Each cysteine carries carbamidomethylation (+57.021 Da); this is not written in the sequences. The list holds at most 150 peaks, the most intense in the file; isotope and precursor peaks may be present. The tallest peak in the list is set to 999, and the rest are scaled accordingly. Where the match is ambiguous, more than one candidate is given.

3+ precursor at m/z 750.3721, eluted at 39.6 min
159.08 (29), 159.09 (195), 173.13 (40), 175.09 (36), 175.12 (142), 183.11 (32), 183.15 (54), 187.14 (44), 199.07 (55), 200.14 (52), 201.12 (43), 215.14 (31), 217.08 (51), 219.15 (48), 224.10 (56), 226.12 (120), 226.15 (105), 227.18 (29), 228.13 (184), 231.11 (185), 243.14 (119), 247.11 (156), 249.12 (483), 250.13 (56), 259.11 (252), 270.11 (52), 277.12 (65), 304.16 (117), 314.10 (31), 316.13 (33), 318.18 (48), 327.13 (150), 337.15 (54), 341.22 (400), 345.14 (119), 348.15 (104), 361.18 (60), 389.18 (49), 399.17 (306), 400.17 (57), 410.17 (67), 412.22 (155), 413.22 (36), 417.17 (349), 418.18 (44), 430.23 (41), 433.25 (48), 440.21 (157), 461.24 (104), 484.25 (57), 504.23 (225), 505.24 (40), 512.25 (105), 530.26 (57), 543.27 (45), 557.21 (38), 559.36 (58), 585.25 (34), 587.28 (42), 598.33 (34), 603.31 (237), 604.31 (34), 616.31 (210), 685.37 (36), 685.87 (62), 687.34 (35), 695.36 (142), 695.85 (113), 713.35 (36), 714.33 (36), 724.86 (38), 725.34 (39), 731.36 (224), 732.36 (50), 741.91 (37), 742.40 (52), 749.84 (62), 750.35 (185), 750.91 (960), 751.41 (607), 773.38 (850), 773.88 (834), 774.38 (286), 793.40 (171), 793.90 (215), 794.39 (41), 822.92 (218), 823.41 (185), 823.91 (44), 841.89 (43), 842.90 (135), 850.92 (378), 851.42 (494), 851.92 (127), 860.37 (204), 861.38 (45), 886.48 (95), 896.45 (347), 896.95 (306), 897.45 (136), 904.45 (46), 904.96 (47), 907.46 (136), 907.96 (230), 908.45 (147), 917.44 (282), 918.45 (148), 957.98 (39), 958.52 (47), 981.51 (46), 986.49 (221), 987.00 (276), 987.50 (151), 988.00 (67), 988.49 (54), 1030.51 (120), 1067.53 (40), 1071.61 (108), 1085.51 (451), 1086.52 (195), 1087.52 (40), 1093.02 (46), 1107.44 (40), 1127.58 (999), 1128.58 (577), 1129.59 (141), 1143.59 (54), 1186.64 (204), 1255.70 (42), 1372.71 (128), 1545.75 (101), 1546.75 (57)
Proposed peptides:
- ESAGIFVPSYLPKPGETDGER (prob. 99%)
Modifications: none
Chemical formula: C100H153N25O34
Share of listed intensity explained: 29%
Backbone bonds with an ion: 12 of 20
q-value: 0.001
Source protein: Succinate dehydrogenase assembly factor 2, mitochondrial (NEZAVI_LOCUS3932, A0A9P0E9E0)
Position in protein: 35-55
Neutral mass: 2248.094 Da
Order taken from the database: E1-S2, S9-L11, P12-K13, P14-D18
Peak labels: 773.38 y14++, 773.88 y14++ 13C, 1085.51 y10, 896.45 y16++, 896.95 y16++ 13C, 774.38 y14++ 13C2, 822.92 y15++, 860.37 y8, 1086.52 y10 13C, 440.21 b5-H2O, 412.22 int KPGE, 327.13 b4-H2O, 175.12 y1, 897.45 y16++ 13C2, 1372.71 b13-NH3, 345.14 b4, 304.16 y2, 348.15 int PSY, 461.24 int PSYL, 1545.75 y14, 361.18 y3, 1546.75 y14 13C, 199.07 b2-H2O, 270.11 b3-H2O, 217.08 b2, 318.18 int GIF, 981.51 y18++, 543.27 y10++, 587.28 b6-H2O, 1067.53 y10-H2O, 1087.52 y10 13C2, 724.86 y13++, 413.22 int KPGE 13C

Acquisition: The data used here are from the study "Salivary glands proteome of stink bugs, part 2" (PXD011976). Source organism: Nezara viridula. Sample details: material: salivary glands; sex and stage: mature female; extract: soluble protein extract, trypsin digest. enzyme=trypsin. The mass spectrometer used for acquisition was Q Exactive Plus.